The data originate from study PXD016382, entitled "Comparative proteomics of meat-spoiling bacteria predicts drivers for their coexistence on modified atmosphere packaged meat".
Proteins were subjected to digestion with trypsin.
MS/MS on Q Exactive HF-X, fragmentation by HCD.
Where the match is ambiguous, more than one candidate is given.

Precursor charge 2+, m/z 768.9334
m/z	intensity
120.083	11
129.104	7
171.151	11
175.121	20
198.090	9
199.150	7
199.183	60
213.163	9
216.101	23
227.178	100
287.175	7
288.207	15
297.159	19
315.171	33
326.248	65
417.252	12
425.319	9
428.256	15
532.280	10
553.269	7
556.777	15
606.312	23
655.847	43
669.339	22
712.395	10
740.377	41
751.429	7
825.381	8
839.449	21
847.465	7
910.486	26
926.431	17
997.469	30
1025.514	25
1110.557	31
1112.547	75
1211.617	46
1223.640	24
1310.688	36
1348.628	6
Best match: IIVVSDAVAHDELR, 0.99
Explained intensity: 71%; Cleavages seen: 13 of 13; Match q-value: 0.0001; Measured neutral mass: 1535.852 Da; Residues the ladder does not order: none
Fragment annotation: 175.121 -> y1, 199.183 -> a2, 213.163 -> internal IV, 227.178 -> b2, 288.207 -> y2, 326.248 -> b3, 417.252 -> y3, 425.319 -> b4, 532.280 -> y4, 556.777 -> y10^2+, 606.312 -> y11^2+, 655.847 -> y12^2+, 669.339 -> y5, 712.395 -> y13^2+, 740.377 -> y6, 839.449 -> y7, 910.486 -> y8, 1025.514 -> y9, 1112.547 -> y10, 1211.617 -> y11, 1310.688 -> y12
Probably co-isolated: NTVIIATSNAGFSDK, 2+, precursor 769.41. Ions: 216.101 -> b2, 315.171 -> b3, 428.256 -> b4, 553.269 -> y5, 825.381 -> y8, 926.431 -> y9, 997.469 -> y10, 1110.557 -> y11, 1223.640 -> y12